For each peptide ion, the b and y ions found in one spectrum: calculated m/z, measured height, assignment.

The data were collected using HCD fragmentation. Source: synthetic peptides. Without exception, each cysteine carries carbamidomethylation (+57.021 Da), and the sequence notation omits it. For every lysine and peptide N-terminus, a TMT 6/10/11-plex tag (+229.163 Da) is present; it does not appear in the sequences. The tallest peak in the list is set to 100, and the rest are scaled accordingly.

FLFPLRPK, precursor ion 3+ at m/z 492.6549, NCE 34
237.17 [18] y2++ / 315.22 [4] y3++ /
376.28 [15] y1 / 377.24 [16] b1 /
420.29 [6] y5++ / 473.33 [100] y2 /
490.32 [30] b2 / 493.82 [14] y6++ /
502.32 [38] b6++ / 550.36 [15] y7++ /
637.39 [57] b3 / 839.57 [4] y5

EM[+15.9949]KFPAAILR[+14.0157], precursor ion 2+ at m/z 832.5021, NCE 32
189.13 [100] y1 / 302.22 [4] y2 /
359.21 [23] b1 / 415.30 [5] y3 /
486.34 [4] y4 / 506.25 [3] b2 /
557.38 [3] y5 / 579.88 [15] y8++ /
589.84 [8] b6++ / 625.35 [23] b7++ /
653.40 [26] y9++ / 654.43 [28] y6 /
681.90 [34] b8++ / 738.44 [26] b9++ /
863.51 [6] b3 / 1010.57 [6] b4 /
1158.76 [6] y8 / 1178.66 [2] b6 /
1249.70 [3] b7 / 1305.79 [4] y9 /
1362.79 [5] b8 / 1475.87 [12] b9

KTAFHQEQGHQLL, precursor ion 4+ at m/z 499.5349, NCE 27
132.10 [7] y1 / 245.19 [16] y2 /
294.22 [1] b1++ / 348.55 [6] b5+++ /
373.24 [3] y3 / 380.26 [2] b3++ /
391.24 [19] b6+++ / 434.25 [23] b7+++ /
453.79 [20] b4++ / 476.75 [4] y8++ /
476.94 [7] b8+++ / 495.95 [11] b9+++ /
522.32 [48] b5++ / 541.63 [100] b10+++ /
567.32 [2] y5 / 584.32 [77] b11+++ /
586.35 [4] b6++ / 622.01 [6] b12+++ /
650.87 [5] b7++ / 695.38 [2] y6 /
714.90 [3] b8++ / 743.41 [14] b9++ /
811.94 [4] b10++ / 824.43 [3] y7

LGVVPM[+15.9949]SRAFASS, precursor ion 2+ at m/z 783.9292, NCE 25
193.08 [3] y2 / 343.25 [61] b1 /
400.28 [19] b2 / 411.19 [4] y4 /
499.34 [55] b3 / 543.32 [16] b8++ /
578.84 [4] b9++ / 598.41 [100] b4 /
638.33 [5] y6 / 652.37 [13] b10++ /
687.89 [17] b11++ / 725.36 [4] y7 /
731.41 [42] b12++ / 969.45 [38] y9 /
1068.51 [14] y10 / 1224.60 [17] y12